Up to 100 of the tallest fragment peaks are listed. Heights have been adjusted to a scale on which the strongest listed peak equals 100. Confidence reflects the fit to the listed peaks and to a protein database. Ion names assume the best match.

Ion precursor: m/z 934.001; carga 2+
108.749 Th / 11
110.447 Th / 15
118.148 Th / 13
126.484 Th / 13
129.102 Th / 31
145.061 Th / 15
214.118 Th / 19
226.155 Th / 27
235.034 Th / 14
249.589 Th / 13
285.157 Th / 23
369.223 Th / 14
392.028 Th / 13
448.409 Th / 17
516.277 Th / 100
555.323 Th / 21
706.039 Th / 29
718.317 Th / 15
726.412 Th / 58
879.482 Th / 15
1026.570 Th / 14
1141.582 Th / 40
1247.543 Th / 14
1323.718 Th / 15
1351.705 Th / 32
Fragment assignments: 516.277 y5, 726.412 y7 +PL, 214.118 b3 +AAA, 285.157 b4 +A, 555.323 b7 +AKA, 1141.582 b13, 145.061 int GS, 226.155 int PK
Candidate peptides: {"AAAAAKAGSDLVDPLPKNGT": "strong"}
Formula: C80H135N23O28; Theoretical neutral mass: 1865.9847 Da; Bonds covered: 5 of 19; Precursor neutral mass: 1865.987 Da

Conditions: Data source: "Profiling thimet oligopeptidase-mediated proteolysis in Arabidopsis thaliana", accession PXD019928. Sample: Arabidopsis thaliana. Experimental condition: strain: Col-0; material: leaf (rosette); genotype: wild type; time: 6 weeks; extract: TCA/acetone extract, SCX peptide enrichment. Proteins were subjected to digestion with trypsin. Acquisition was done on Q Exactive HF-X.